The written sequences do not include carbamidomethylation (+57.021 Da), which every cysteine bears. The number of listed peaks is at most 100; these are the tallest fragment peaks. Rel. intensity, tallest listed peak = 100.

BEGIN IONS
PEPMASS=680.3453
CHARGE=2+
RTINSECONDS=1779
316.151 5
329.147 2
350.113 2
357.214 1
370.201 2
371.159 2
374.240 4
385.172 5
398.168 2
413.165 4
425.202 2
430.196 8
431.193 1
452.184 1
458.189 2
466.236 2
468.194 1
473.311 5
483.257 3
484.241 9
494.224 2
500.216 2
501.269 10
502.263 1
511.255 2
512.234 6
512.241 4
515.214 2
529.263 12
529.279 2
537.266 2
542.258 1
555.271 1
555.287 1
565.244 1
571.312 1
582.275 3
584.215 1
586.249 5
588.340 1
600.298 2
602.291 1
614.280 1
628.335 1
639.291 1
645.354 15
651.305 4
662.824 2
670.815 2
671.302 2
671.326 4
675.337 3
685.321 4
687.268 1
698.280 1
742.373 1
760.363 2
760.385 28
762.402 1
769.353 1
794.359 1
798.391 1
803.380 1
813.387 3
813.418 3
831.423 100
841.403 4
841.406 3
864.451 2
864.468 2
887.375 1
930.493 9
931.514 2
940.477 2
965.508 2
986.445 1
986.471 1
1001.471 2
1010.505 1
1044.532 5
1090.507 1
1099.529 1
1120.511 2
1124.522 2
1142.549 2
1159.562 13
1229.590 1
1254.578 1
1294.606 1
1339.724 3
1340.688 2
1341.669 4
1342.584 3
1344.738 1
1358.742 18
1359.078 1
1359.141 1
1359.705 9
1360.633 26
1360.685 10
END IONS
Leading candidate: SLDNVADGDVQVK
Conf.: almost certain
Mods: none
Molecular formula: C56H94N16O23
Mass error: +6.1 ppm
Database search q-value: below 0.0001
Observed mass: 1358.676 Da
Stretches of unproven order: S1-L2, Q11-K13
Explained peaks: y3 +QVK 374.24, y4 +V 473.31, y5 +D 588.34, y6 +G 645.35, y7 +D 760.39, y8 +A 831.42, y9 +V 930.49, y10 +N 1044.53, y11 +D 1159.56, b3 +SLD 316.15, b4 +N 430.20, b5 +V 529.26, b6 +A 600.30, b9 +DGD 887.38, b10 +V 986.45, y3-17 357.21, y5-17 571.31, y6-17 628.34, y7-18 742.37, y8-18 813.42, b4-17 413.17, b5-18 511.26, b5-17 512.23, a5 501.27, int(DNV) 329.15

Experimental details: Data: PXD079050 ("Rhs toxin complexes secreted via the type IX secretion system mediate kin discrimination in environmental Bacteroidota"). The sample material stems from Chryseobacterium nematophagum. Experimental condition: material: culture supernatant (secreted proteins); time: overnight culture; extract: TCA precipitation. The proteins underwent trypsin digestion. Instrument of acquisition: timsTOF HT.